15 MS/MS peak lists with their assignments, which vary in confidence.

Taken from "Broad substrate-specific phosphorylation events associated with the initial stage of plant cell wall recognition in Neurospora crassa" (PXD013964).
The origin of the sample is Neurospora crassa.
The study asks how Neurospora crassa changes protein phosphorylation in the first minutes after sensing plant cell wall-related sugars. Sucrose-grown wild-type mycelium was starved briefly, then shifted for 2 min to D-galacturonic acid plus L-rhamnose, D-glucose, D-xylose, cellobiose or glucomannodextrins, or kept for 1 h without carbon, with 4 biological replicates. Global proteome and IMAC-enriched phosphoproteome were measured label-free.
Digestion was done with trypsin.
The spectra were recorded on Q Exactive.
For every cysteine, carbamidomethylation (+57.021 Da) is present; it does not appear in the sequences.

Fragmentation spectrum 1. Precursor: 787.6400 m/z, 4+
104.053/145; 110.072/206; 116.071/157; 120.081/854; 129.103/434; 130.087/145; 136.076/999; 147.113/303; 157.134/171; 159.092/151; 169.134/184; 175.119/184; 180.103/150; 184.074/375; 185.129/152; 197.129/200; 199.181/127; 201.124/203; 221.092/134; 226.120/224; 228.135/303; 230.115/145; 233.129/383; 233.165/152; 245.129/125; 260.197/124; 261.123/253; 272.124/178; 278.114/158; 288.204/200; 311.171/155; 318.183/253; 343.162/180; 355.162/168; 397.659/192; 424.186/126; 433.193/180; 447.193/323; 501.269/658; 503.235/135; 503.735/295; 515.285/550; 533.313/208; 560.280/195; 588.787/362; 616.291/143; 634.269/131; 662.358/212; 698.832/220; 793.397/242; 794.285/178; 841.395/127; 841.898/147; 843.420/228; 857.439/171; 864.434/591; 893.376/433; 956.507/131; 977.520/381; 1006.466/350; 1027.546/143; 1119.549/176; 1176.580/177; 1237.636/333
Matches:
* EVHHMCVLLGYGVDAINPYLAMECIIK at M+2: fairly confident
* EVHHMCVLLGYGVDAIN(deam)PYLAMECIIK at M+1: doubtful
Either deamidation, or the instrument picked a heavier isotope.
Backbone bonds with an ion: 16 of 26
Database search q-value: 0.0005
From protein: Glutamate synthase [NADH] (en(am)-2, V5IN94)
Location: 728-754
Residues the ladder does not order: E1-H4, M5-C6, Y11-G12, V13-A15, I16-N17, P18-Y19, C24-I25
Assignments for the first candidate:
  104.053 imm. M
  110.072 imm. H
  129.103 y1-H2O
  130.087 y1-NH3
  136.076 imm. Y
  147.113 y1
  157.134 AI-CO internal
  185.129 AI internal
  201.124 a2
  221.092 GY internal
  228.135 IN internal
  233.129 PY-CO internal
  260.197 y2
  261.123 PY internal
  272.124 GVD internal
  278.114 GYG internal
  343.162 GVDA internal
  397.659 b6^2+
  447.193 b7^2+
  503.235 b4
  503.735 b8^2+
  533.313 y4
  560.280 b9^2+
  588.787 b10^2+
  662.358 y5
  698.832 b12^2+
  793.397 y6
  841.395 b15^2+
  841.898 b15^2+ isotope
  864.434 y7
  893.376 b7
  977.520 y8
  1006.466 b8
  1119.549 b9
  1176.580 b10
  1237.636 y10

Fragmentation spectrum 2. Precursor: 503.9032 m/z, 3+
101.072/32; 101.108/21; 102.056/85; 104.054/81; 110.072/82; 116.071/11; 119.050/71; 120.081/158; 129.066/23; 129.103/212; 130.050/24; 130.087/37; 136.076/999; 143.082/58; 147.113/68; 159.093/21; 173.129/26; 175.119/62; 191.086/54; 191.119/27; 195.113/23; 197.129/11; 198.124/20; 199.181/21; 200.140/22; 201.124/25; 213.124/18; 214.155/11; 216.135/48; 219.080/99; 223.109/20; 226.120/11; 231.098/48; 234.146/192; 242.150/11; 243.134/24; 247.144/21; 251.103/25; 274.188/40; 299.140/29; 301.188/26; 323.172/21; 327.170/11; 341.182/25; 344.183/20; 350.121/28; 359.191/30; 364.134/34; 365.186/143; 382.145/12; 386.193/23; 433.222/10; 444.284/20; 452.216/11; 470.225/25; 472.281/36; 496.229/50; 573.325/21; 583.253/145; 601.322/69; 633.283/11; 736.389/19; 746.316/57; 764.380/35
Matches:
* KSE(me)LEYYSMMSK: fairly confident
Backbone bonds with an ion: 10 of 11
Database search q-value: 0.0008
From protein: Large ribosomal subunit protein eL30 (rpl-30, Q7S7F1)
Location: 56-67
Residues the ladder does not order: K1-S2
Assignments:
  101.108 a1
  102.056 imm. E
  104.054 imm. M
  129.103 y1-H2O
  130.087 y1-NH3
  136.076 imm. Y
  147.113 y1
  191.086 SM-CO internal
  198.124 b2-H2O
  216.135 b2
  219.080 SM internal
  223.109 YS-CO internal
  231.098 SE(me) internal
  234.146 y2
  243.134 LE internal
  251.103 YS internal
  341.182 b3-H2O
  344.183 SE(me)L internal
  350.121 SMM internal
  359.191 b3
  364.134 YSM-H2O internal
  365.186 y3
  382.145 YSM internal
  386.193 E(me)LE internal
  444.284 a4
  472.281 b4
  496.229 y4
  573.325 a5
  583.253 y5
  601.322 b5
  736.389 a6
  746.316 y6
  764.380 b6

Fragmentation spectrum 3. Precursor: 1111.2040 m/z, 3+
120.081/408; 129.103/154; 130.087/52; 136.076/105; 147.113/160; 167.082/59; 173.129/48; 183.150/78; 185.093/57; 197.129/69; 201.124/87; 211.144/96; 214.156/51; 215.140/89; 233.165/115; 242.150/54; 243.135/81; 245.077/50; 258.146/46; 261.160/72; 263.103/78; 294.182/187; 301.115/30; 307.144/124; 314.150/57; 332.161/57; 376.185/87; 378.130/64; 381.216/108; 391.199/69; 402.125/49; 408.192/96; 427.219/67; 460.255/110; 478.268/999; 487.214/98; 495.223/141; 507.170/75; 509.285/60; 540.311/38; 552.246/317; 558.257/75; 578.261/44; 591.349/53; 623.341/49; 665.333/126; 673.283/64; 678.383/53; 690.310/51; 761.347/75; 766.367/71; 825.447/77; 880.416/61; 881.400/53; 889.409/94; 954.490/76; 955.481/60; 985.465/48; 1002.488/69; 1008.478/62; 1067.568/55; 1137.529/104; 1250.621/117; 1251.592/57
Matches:
* QLFDADAQLFDLSGLSDMIIEQNTIGSTCK at M+1: confident
Backbone bonds with an ion: 14 of 29
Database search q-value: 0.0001
From protein: Protein bcp-1 (bcp-1, Q7S8R3)
Location: 64-93
Residues the ladder does not order: Q1-L2, F3-D6, F10-I20, N23-T24
Assignments:
  120.081 imm. F
  129.103 y1-H2O
  130.087 y1-NH3
  147.113 y1
  214.156 a2
  242.150 b2
  258.146 LSG internal
  307.144 y2
  376.185 LFD internal
  408.192 y3
  460.255 AQLF internal
  487.214 b4-NH3
  495.223 y4
  552.246 y5
  558.257 b5-NH3
  665.333 y6
  673.283 b6-NH3
  690.310 b6
  761.347 b7
  880.416 y8
  889.409 b8
  985.465 b9-NH3
  1002.488 b9
  1008.478 y9
  1137.529 y10

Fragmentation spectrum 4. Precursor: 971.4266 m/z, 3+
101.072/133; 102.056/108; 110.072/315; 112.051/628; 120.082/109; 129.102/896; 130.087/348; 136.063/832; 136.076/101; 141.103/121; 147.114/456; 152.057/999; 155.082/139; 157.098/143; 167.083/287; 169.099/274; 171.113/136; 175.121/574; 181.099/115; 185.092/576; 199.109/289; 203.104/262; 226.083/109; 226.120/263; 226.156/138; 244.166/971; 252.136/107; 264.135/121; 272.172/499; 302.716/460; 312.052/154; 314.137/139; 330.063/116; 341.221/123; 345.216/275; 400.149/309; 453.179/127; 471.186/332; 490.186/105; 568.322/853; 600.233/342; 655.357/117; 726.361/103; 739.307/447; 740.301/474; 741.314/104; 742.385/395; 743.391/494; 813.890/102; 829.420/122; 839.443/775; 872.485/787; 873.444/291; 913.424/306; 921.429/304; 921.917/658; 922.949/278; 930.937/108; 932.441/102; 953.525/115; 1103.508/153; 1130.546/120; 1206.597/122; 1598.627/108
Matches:
* TTEN(deam)GTPT(ph)PSAHQTSNGYFPSSPPAQR at M+1: doubtful
* TTENGT(ph)PTPSAHQTSNGYFPSSPPAQR at M+2: doubtful
* TTENGTPT(ph)PSAHQTSNGYFPSSPPAQR at M+2: doubtful
Assignments for the first candidate:
  101.072 imm. Q
  102.056 imm. E
  110.072 imm. H
  120.082 imm. F
  136.076 imm. Y
  175.121 y1
  185.092 b2-H2O
  203.104 b2
  314.137 b3-H2O
  568.322 y5
  655.357 y6
  742.385 y7
  743.391 y7 isotope
  839.443 y8
  922.949 y17^2+
  1206.597 y11

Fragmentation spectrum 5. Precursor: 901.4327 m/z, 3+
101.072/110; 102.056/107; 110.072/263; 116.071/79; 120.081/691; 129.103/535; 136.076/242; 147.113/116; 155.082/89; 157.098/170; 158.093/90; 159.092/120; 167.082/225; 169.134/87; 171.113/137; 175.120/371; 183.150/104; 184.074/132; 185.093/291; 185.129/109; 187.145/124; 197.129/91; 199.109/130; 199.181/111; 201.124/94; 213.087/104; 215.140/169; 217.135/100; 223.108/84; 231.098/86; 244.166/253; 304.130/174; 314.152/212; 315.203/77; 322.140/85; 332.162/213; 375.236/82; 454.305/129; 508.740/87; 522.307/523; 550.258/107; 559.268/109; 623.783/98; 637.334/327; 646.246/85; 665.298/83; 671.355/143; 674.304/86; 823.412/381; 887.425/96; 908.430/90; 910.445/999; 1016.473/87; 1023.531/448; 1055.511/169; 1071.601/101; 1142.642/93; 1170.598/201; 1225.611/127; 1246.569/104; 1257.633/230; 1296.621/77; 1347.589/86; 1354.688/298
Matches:
* KIEYHTDETETPSFLSWDFSLR at M+1: confident
Backbone bonds with an ion: 15 of 21
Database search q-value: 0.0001
From protein: Acetyl-CoA carboxylase (NCU08535, Q7SBL5)
Location: 1111-1132
Residues the ladder does not order: K1-H5, T6-D7, S20-L21
Assignments:
  102.056 imm. E
  110.072 imm. H
  120.081 imm. F
  136.076 imm. Y
  157.098 PS-CO internal
  158.093 y1-NH3
  159.092 imm. W
  167.082 PS-H2O internal
  171.113 TP-CO internal
  175.120 y1
  185.093 PS internal
  199.109 TP internal
  201.124 LS internal
  213.087 ET-H2O internal
  231.098 ET internal
  314.152 PSF-H2O internal
  332.162 PSF internal
  375.236 y3
  508.740 b8^2+
  522.307 y4
  550.258 b9-H2O^2+
  559.268 b9^2+
  623.783 b10^2+
  637.334 y5
  665.298 b11-H2O^2+
  671.355 b5
  674.304 b11^2+
  823.412 y6
  887.425 b7
  910.445 y7
  1016.473 b8
  1023.531 y8
  1170.598 y9
  1246.569 b10
  1257.633 y10
  1354.688 y11

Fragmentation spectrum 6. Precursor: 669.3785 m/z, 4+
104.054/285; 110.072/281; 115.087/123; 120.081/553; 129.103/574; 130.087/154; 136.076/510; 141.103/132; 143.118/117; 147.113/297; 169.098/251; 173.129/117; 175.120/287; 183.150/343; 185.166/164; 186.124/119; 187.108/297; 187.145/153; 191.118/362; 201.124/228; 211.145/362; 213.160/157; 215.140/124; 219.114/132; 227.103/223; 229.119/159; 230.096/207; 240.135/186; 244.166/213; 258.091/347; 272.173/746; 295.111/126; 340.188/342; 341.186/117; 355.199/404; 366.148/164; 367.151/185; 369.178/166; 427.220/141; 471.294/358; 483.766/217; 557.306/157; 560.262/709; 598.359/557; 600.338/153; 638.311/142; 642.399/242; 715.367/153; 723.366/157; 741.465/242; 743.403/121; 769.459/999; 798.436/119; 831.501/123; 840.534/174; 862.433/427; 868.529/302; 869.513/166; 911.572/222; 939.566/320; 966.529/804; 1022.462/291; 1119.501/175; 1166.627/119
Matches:
* LRGETIVVAPLESAASLPAAEPEKPK at M+1: fairly confident
Backbone bonds with an ion: 9 of 25
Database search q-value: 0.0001
From protein: Ubiquitin thioesterase OTU (NCU02353, V5IML0)
Location: 69-94
Residues the ladder does not order: L1-T5, I6-V7, P10-L17, P18-A19, A20-E21, P22-K24
Assignments:
  129.103 y1-H2O
  130.087 y1-NH3
  147.113 y1
  240.135 PAA internal
  244.166 y2
  340.188 PLE internal
  355.199 y6-H2O^2+
  369.178 PAAE internal
  427.220 PLES internal
  483.766 y9^2+
  557.306 b5
  598.359 y5
  741.465 a7
  769.459 b7
  798.436 y7
  840.534 a8
  868.529 b8
  911.572 a9
  939.566 b9
  966.529 y9

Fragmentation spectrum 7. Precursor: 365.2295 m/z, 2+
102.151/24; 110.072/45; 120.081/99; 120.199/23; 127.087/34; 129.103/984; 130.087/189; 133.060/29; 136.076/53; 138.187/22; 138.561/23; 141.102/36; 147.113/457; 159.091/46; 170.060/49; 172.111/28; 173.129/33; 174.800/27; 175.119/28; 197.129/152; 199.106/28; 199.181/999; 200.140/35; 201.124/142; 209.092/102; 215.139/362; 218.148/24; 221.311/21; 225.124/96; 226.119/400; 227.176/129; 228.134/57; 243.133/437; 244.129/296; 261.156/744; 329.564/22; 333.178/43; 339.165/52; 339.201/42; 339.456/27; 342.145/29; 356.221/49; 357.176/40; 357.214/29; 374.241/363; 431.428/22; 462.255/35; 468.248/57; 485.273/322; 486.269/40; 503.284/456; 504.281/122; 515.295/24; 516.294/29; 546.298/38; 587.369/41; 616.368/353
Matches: none found

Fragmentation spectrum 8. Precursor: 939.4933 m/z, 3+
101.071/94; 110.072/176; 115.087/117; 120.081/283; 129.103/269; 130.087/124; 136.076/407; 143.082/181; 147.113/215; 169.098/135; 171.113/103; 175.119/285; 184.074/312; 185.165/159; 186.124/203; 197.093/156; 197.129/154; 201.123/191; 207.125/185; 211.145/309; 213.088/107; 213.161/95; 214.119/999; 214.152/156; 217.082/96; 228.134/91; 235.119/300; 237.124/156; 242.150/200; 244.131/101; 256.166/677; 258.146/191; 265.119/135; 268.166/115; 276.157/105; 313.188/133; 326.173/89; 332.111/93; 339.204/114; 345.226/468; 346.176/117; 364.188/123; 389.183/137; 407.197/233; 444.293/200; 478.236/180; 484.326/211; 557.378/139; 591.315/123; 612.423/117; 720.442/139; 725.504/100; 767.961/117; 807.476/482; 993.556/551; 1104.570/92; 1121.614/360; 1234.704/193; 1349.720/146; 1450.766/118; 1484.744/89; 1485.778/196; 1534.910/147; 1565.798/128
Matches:
* QLSVAESMSPSYPTSFTYLLKPVLR at M+2: leaning
Assignments:
  101.071 a1
  120.081 imm. F
  136.076 imm. Y
  175.119 y1
  214.152 a2
  242.150 b2
  484.326 y4
  612.423 y5
  725.504 y6
  767.961 y13^2+
  1534.910 y13

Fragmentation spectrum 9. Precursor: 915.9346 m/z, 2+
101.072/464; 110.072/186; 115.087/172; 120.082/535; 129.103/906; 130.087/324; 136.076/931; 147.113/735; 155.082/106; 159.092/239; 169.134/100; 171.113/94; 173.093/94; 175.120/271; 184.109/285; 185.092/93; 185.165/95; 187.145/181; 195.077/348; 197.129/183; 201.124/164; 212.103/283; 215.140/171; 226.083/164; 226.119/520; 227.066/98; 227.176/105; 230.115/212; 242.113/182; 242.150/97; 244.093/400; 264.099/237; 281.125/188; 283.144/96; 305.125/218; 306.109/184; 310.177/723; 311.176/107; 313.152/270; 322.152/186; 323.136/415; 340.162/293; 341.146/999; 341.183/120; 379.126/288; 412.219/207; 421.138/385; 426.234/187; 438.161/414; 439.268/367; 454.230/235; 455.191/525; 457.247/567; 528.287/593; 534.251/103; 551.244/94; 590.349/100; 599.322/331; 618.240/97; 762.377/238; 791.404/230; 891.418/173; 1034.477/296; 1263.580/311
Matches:
* NPQDITQE(me)EYAAFYK: leaning
* NPQDITQEE(me)YAAFYK: doubtful
These differ only in where the modification sits.
From protein: Heat shock protein 80 (hsp80, Q1K7L5)
Location: 276-290
Assignments for the first candidate:
  101.072 imm. Q
  120.082 imm. F
  129.103 y1-H2O
  130.087 y1-NH3
  136.076 imm. Y
  147.113 y1
  184.109 a2
  187.145 IT-CO internal
  195.077 b2-NH3
  197.129 IT-H2O internal
  212.103 b2
  215.140 IT internal
  226.119 PQ internal
  230.115 TQ internal
  244.093 QD internal
  310.177 y2
  322.152 b3-H2O
  323.136 b3-NH3
  340.162 b3
  341.146 PQD internal
  438.161 b4-NH3
  454.230 PQDI internal
  455.191 b4
  457.247 y3
  528.287 y4
  551.244 b5-NH3
  599.322 y5
  762.377 y6
  891.418 y7
  1034.477 y8
  1263.580 y10

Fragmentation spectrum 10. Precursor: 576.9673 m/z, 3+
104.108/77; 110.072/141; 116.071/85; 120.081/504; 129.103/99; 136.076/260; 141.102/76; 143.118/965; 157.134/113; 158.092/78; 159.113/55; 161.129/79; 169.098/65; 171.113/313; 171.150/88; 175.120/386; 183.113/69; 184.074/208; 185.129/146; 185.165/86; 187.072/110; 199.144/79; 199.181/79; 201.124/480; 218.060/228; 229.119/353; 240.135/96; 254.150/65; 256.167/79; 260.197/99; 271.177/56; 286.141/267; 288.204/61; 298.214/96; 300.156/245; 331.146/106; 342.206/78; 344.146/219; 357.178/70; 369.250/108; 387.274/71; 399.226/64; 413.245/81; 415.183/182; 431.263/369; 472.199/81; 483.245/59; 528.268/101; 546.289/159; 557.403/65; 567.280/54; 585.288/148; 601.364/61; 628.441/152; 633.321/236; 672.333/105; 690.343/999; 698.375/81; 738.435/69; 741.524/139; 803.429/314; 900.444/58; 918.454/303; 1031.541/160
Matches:
* GIDLDALLDLGSDE(me)LR: fairly confident
Backbone bonds with an ion: 13 of 15
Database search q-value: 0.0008
From protein: Ribosomal protein S12 (NCU00971, Q7SGF1)
Location: 26-41
Residues the ladder does not order: G1-I2, D5-A6
Assignments:
  143.118 a2
  157.134 AL-CO internal
  158.092 y1-NH3
  171.113 b2
  175.120 y1
  185.129 AL internal
  187.072 DA internal
  201.124 ID-CO internal
  229.119 ID internal
  271.177 y2-NH3
  286.141 b3
  288.204 y2
  298.214 ALL internal
  300.156 LDA internal
  342.206 IDL internal
  344.146 DLD internal
  399.226 b4
  415.183 DLDA internal
  431.263 y3
  546.289 y4
  567.280 b6-H2O
  585.288 b6
  633.321 y5
  672.333 y6-H2O
  690.343 y6
  698.375 b7
  803.429 y7
  900.444 y8-H2O
  918.454 y8
  1031.541 y9

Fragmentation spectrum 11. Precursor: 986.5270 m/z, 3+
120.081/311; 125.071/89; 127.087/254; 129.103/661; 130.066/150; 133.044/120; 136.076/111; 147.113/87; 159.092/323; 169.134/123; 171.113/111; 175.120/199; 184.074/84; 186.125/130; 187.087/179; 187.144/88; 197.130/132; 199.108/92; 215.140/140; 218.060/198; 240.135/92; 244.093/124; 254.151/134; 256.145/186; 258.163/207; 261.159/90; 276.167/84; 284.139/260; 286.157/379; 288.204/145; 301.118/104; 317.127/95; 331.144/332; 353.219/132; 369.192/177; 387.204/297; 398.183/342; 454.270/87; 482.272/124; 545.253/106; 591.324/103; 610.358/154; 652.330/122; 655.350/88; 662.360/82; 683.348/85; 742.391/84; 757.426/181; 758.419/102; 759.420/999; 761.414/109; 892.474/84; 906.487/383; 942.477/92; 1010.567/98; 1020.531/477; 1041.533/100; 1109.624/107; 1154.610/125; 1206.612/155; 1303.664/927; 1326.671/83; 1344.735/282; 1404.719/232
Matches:
* VWTIKEPVGVCGLITPWNFPAAMITR at M+1: confident
Backbone bonds with an ion: 15 of 25
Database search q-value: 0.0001
From protein: Succinate-semialdehyde dehydrogenase (NCU00936, V5IQD0)
Location: 183-208
Residues the ladder does not order: V1-W2, I4-E6, P7-G9, C11-I14, A22-I24
Assignments:
  120.081 imm. F
  133.044 imm. C(cam)
  159.092 imm. W
  169.134 PV-CO internal
  171.113 GL internal
  175.120 y1
  186.125 y3-H2O^2+
  187.144 TI-CO internal
  197.130 PV internal
  199.108 TP internal
  215.140 TI internal
  218.060 CG internal
  240.135 PAA internal
  254.151 PVG internal
  256.145 PW-CO internal
  258.163 a2
  276.167 y2
  284.139 PW internal
  286.157 b2
  317.127 GVC internal
  331.144 CGL internal
  353.219 PVGV internal
  369.192 b3-H2O
  387.204 b3
  398.183 PWN internal
  454.270 KEPV internal
  482.272 b4-H2O
  545.253 PWNF internal
  591.324 y5
  652.330 y11^2+
  662.360 y6
  742.391 y7-NH3
  757.426 b6
  759.420 y7
  906.487 y8
  1010.567 b9
  1020.531 y9
  1109.624 b10
  1206.612 y10
  1303.664 y11
  1404.719 y12

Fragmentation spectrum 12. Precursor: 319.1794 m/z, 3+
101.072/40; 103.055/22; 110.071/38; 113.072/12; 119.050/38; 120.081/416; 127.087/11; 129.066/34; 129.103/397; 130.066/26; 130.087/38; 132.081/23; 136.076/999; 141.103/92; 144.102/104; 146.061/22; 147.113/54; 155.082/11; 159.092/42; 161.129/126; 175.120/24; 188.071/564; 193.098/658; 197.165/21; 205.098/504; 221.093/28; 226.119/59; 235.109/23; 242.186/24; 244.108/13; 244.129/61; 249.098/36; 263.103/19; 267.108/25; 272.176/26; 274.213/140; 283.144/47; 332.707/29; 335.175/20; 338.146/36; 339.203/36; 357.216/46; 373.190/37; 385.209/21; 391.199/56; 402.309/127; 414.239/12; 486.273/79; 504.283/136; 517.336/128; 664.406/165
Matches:
* AGYFDK(me)LK: tentative
* AGYFDKLK(me): doubtful
These differ only in where the modification sits.
Assignments for the first candidate:
  101.072 a2
  120.081 imm. F
  129.066 b2
  129.103 y1-H2O
  130.087 y1-NH3
  136.076 imm. Y
  147.113 y1
  242.186 y2-H2O
  332.707 y5^2+
  402.309 y3
  414.239 y6^2+
  517.336 y4
  664.406 y5

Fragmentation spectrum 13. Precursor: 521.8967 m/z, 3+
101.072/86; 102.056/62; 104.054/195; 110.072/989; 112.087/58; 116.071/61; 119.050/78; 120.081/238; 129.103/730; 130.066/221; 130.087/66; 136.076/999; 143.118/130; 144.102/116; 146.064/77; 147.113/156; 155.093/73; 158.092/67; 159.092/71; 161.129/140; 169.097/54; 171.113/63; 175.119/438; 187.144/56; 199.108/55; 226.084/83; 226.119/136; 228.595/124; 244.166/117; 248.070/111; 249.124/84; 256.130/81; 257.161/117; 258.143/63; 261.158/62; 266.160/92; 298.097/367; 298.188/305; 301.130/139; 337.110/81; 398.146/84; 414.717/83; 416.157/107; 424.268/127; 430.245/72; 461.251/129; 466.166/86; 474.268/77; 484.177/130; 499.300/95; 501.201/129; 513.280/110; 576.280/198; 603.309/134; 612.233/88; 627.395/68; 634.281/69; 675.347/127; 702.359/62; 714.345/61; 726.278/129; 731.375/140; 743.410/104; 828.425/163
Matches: unassigned

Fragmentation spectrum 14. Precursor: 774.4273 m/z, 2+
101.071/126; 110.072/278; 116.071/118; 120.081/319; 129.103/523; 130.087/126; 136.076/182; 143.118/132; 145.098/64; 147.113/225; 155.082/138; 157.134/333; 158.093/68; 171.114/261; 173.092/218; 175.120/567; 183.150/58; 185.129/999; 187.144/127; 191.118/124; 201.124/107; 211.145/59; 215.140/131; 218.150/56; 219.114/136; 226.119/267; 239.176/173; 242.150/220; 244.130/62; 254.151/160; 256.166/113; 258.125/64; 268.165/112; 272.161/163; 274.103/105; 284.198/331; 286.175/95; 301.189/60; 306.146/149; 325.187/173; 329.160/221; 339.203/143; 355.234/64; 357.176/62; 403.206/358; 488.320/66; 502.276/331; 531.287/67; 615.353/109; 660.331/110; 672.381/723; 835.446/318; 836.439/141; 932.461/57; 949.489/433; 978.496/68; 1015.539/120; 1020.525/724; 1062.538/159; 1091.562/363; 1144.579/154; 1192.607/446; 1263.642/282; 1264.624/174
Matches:
* LAVATAANYGIVGNGR at M+1: confident
Backbone bonds with an ion: 12 of 15
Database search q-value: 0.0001
From protein: Peroxin-7 (pex7, Q1K8F8)
Location: 27-42
Residues the ladder does not order: L1-A2, G13-G15
Assignments:
  136.076 imm. Y
  143.118 AV-CO internal
  145.098 AT-CO internal
  155.082 AT-H2O internal
  157.134 a2
  158.093 y1-NH3
  171.114 AV internal
  173.092 AT internal
  175.120 y1
  185.129 b2
  226.119 ATA-H2O internal
  242.150 AVA internal
  244.130 ATA internal
  254.151 VAT-H2O internal
  272.161 VAT internal
  284.198 b3
  329.160 y3-NH3
  355.234 b4
  403.206 y4
  502.276 y5
  615.353 y6
  672.381 y7
  835.446 y8
  932.461 y9-NH3
  949.489 y9
  1020.525 y10
  1091.562 y11
  1192.607 y12
  1263.642 y13

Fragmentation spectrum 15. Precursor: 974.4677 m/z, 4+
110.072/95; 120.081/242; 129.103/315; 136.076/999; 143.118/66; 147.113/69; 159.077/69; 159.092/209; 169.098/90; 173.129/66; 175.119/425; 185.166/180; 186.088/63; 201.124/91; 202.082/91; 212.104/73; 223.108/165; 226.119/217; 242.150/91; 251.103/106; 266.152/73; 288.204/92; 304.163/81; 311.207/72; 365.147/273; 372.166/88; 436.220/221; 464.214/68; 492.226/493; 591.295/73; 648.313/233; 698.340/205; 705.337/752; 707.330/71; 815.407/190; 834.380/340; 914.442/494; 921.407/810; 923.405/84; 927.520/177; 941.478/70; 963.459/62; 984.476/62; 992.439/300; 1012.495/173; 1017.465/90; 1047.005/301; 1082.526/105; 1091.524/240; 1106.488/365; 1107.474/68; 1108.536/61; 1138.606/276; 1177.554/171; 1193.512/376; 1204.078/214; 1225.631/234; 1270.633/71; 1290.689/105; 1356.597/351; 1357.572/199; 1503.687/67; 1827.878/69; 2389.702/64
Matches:
* YSNVSFIGAQRPHGTPDPVSAVGSLYSNASEGGVGMER at M+1: fairly confident
Backbone bonds with an ion: 18 of 37
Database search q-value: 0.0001
From protein: MAP kinase kinase (mek-1, Q7RYZ6)
Location: 144-181
Residues the ladder does not order: Y1-S2, S5-D17, P18-V19, S20-A21, V22-L25, G35-M36
Assignments:
  110.072 imm. H
  120.081 imm. F
  136.076 imm. Y
  159.077 GT internal
  173.129 SL-CO internal
  175.119 y1
  186.088 NA internal
  201.124 SL internal
  202.082 SN internal
  223.108 a2
  242.150 IGA internal
  251.103 b2
  304.163 y2
  365.147 b3
  436.220 a4
  464.214 b4
  492.226 y4
  591.295 y5
  648.313 y6
  705.337 y7
  834.380 y8
  914.442 b17^2+
  921.407 y9
  992.439 y10
  1012.495 b19^2+
  1047.005 b20-H2O^2+
  1082.526 b21-H2O^2+
  1091.524 b21^2+
  1106.488 y11
  1193.512 y12
  1204.078 b24-H2O^2+
  1356.597 y13
  1827.878 b17